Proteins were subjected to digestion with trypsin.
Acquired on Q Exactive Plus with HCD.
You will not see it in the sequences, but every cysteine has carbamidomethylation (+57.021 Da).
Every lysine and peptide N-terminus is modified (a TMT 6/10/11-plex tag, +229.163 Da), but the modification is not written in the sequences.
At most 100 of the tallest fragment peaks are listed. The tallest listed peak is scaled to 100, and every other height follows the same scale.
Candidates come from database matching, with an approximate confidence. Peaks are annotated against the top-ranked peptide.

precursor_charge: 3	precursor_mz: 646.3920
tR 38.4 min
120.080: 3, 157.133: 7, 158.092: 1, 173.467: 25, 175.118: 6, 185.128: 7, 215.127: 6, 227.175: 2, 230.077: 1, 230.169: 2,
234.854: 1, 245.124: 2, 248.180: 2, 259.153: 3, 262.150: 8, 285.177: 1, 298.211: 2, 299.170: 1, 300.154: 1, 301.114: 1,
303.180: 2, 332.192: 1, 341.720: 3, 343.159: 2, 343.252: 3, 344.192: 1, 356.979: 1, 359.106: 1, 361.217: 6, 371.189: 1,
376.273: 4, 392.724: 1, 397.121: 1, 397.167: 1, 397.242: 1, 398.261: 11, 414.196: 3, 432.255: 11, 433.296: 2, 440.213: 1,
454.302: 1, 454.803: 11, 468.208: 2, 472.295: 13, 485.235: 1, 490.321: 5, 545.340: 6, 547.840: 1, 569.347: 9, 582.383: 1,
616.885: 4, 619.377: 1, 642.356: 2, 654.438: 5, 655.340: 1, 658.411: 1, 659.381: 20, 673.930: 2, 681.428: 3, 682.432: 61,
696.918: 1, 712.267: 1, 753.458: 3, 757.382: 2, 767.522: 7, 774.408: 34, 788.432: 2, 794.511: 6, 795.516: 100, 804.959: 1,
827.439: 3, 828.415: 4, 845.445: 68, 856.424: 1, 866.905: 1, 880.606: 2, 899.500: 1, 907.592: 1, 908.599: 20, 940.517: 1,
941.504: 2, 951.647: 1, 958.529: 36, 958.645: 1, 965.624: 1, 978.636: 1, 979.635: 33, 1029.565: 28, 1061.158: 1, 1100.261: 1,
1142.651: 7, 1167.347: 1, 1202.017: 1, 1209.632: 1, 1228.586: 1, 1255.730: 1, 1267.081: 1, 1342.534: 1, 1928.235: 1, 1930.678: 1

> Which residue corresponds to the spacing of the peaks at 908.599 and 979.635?
A gap of 71.036 fits alanine (A), residue mass 71.037.

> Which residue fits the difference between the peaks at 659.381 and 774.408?
Gap of 115.027 observed, consistent with residue mass 115.027 for aspartate (D).

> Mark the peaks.
b5+ = 795.516 | y8+ = 845.445 | b4+ = 682.432 | y9+ = 958.529 | y7+ = 774.408 | b7+ = 979.635 | y10+ = 1029.565 | y6+ = 659.381 | b6+ = 908.599 | b2+ = 472.295 | y4+ = 432.255 | b3+ = 569.347 | y2+ = 262.150 | int(LA) = 185.128 | a5+ = 767.522 | y11+ = 1142.651 | int(LA-CO) = 157.133 | y3+ = 361.217 | y1+ = 175.118 | y5+ = 545.340 | a4+ = 654.438 | y8-NH3+ = 828.415 | int(IADN) = 414.196 | b1+ = 343.252 | y8-H2O+ = 827.439 | y7-NH3+ = 757.382 | whole tag = 230.169 | y6-NH3+ = 642.356 | y2-NH3+ = 245.124 | y9-NH3+ = 941.504 | int(LLA) = 298.211 | a6+ = 880.606 | int(LL) = 227.175 | int(DNL) = 343.159 | y12+ = 1255.730 | int(NLA) = 299.170 | int(ADN) = 301.114 | y3-NH3+ = 344.192 | a7+ = 951.647 | int(IAD) = 300.154 | y1-NH3+ = 158.092 | int(DN) = 230.077 | y9-H2O+ = 940.517 | int(AIAD) = 371.189

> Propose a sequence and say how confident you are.
IEPLLLAIADNLAVSR (0.99)

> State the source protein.
Mediator of RNA polymerase II transcription subunit 5 (MED5, G0SGD2, Chaetomium thermophilum), residues 763 to 778.